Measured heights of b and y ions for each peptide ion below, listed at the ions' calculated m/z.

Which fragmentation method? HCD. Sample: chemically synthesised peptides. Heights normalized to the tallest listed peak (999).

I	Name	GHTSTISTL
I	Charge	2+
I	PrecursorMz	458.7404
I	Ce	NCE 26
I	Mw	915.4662
M/Z, rel_int, annotation
132.102, 999, y1
195.088, 215, b2
233.150, 910, y2
296.135, 151, b3
299.153, 35, b6^2
320.182, 126, y3
383.167, 43, b4
484.215, 303, b5
597.299, 444, b6
684.331, 367, b7
END

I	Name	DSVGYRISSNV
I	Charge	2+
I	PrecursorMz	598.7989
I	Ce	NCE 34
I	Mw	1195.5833
M/Z, rel_int, annotation
118.086, 121, y1
203.066, 345, b2
232.129, 136, y2
302.135, 73, b3
319.161, 34, y3
339.664, 4, b6^2
359.156, 69, b4
406.193, 15, y4
439.722, 43, b8^2
483.238, 5, b9^2
497.769, 9, y9^2
519.277, 13, y5
522.219, 5, b5
541.285, 14, y10^2
675.378, 137, y6
678.321, 135, b6
791.405, 45, b7
838.442, 168, y7
878.437, 333, b8
895.463, 999, y8
965.469, 128, b9
994.532, 135, y9
1079.512, 134, b10
END

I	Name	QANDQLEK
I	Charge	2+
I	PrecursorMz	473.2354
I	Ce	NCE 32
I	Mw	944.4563
M/Z, rel_int, annotation
147.113, 999, y1
200.103, 105, b2
276.155, 199, y2
517.298, 202, y4
632.325, 148, y5
746.368, 468, y6
END

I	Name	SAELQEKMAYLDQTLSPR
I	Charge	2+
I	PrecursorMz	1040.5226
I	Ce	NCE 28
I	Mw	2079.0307
M/Z, rel_int, annotation
159.076, 125, b2
175.119, 34, y1
272.172, 277, y2
288.119, 502, b3
359.204, 374, y3
401.203, 351, b4
472.288, 94, y4
529.262, 219, b5
573.336, 132, y5
658.304, 357, b6
701.394, 766, y6
711.874, 97, y12^2
776.395, 99, y13^2
786.399, 112, b7
816.421, 392, y7
840.425, 211, y14^2
896.967, 521, y15^2
917.440, 482, b8
929.505, 463, y8
961.488, 249, y16^2
988.477, 406, b9
1092.568, 731, y9
1151.540, 199, b10
1163.605, 903, y10
1264.624, 149, b11
1294.646, 999, y11
1379.651, 297, b12
1422.741, 433, y12
1551.784, 306, y13
1679.842, 114, y14
END

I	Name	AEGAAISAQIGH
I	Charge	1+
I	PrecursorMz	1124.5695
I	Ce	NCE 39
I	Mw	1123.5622
M/Z, rel_int, annotation
156.077, 995, y1
201.087, 234, b2
213.098, 999, y2
258.108, 666, b3
326.182, 339, y3
329.146, 631, b4
400.183, 391, b5
454.241, 54, y4
513.267, 97, b6
525.278, 85, y5
600.299, 44, b7
612.310, 66, y6
671.336, 22, b8
796.431, 15, y8
END

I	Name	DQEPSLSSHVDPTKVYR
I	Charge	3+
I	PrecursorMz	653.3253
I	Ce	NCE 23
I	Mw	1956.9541
M/Z, rel_int, annotation
244.093, 310, b2
373.135, 234, b3
382.227, 39, y6^2
601.320, 10, y10^2
644.836, 139, y11^2
744.894, 31, y13^2
763.446, 34, y6
793.420, 999, y14^2
857.942, 300, y15^2
878.473, 25, y7
END

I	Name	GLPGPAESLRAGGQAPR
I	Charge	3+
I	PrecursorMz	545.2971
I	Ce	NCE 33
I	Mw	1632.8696
M/Z, rel_int, annotation
171.113, 32, b2
175.119, 18, y1
272.172, 12, y2
325.187, 3, b4
406.728, 10, y8^2
463.270, 13, y9^2
506.786, 112, y10^2
571.307, 172, y11^2
585.310, 18, y6
606.826, 208, y12^2
646.341, 4, b14^2
655.352, 529, y13^2
656.347, 130, y7
683.863, 999, y14^2
709.352, 3, b8
732.389, 537, y15^2
END

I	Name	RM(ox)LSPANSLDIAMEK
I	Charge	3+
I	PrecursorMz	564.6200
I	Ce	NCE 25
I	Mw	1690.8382
M/Z, rel_int, annotation
147.113, 92, y1
336.679, 66, b6^2
393.700, 102, b7^2
437.216, 338, b8^2
478.233, 204, y4
504.260, 335, b4
546.274, 218, y10^2
591.317, 230, y5
672.350, 403, b6
706.344, 999, y6
786.393, 66, b7
819.428, 392, y7
873.425, 251, b8
906.460, 309, y8
1020.503, 90, y9
END

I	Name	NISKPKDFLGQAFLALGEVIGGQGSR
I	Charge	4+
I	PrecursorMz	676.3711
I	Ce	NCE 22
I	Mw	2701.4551
M/Z, rel_int, annotation
175.119, 16, y1
224.119, 4, y4^2
228.134, 38, b2
252.630, 4, y5^2
262.151, 21, y2
281.141, 8, y6^2
315.166, 9, b3
319.172, 75, y3
337.683, 232, y7^2
387.217, 74, y8^2
443.261, 9, b4
447.231, 40, y4
451.738, 15, y9^2
480.249, 23, y10^2
482.930, 4, b13^3
504.252, 280, y5
520.624, 13, b14^3
522.298, 4, b9^2
536.791, 19, y11^2
544.303, 46, b15^3
561.274, 999, y6
572.309, 3, y12^2
581.998, 68, b16^3
601.005, 117, b17^3
614.838, 6, b11^2
644.019, 200, b18^3
650.356, 16, b12^2
674.358, 487, y7
677.042, 299, b19^3
702.386, 10, y14^2
714.737, 82, b20^3
723.891, 20, b13^2
733.744, 35, b21^3
752.751, 4, b22^3
773.426, 63, y8
780.433, 44, b14^2
783.436, 3, b7
795.437, 3, b23^3
801.934, 3, y16^2
814.444, 11, b24^3
815.951, 162, b15^2
843.455, 4, b25^3
863.478, 4, y25^3
872.493, 124, b16^2
901.004, 95, b17^2
959.490, 38, y10
965.525, 483, b18^2
1015.060, 300, b19^2
1071.602, 4, b20^2
1100.610, 3, b10
1403.764, 3, y14
END

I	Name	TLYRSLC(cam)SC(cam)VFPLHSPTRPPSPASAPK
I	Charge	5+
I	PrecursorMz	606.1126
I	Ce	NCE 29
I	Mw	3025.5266
M/Z, rel_int, annotation
147.113, 65, y1
215.139, 537, b2
244.166, 371, y2
267.655, 13, b4^2
311.171, 18, b5^2
315.203, 32, y3
367.713, 30, b6^2
402.235, 31, y4
426.235, 35, y9^2
447.729, 60, b7^2
477.256, 266, y14^3
491.245, 23, b8^2
534.303, 37, b4
547.302, 696, y16^3
570.325, 18, y6
571.260, 16, b9^2
596.325, 615, y17^3
603.336, 453, y12^2
620.794, 28, b10^2
621.336, 88, b5
629.348, 155, y18^3
646.852, 524, y13^2
682.691, 184, y19^3
711.702, 380, y20^3
715.381, 486, y14^2
734.420, 220, b6
765.045, 88, y21^3
771.923, 109, y15^2
820.449, 999, y16^2
851.462, 76, y9
893.984, 249, y17^2
943.518, 48, y18^2
981.482, 45, b8
1141.513, 36, b9
1205.664, 35, y12
1292.696, 29, y13
END

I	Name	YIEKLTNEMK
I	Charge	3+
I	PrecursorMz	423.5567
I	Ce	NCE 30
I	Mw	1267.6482
M/Z, rel_int, annotation
147.113, 413, y1
261.123, 9, y4^2
277.155, 128, b2
278.153, 499, y2
406.197, 15, b3
407.196, 105, y3
432.236, 415, y7^2
496.758, 217, y8^2
521.239, 313, y4
553.300, 289, y9^2
622.286, 770, y5
735.371, 999, y6
862.467, 12, b7
863.466, 353, y7
992.508, 158, y8
END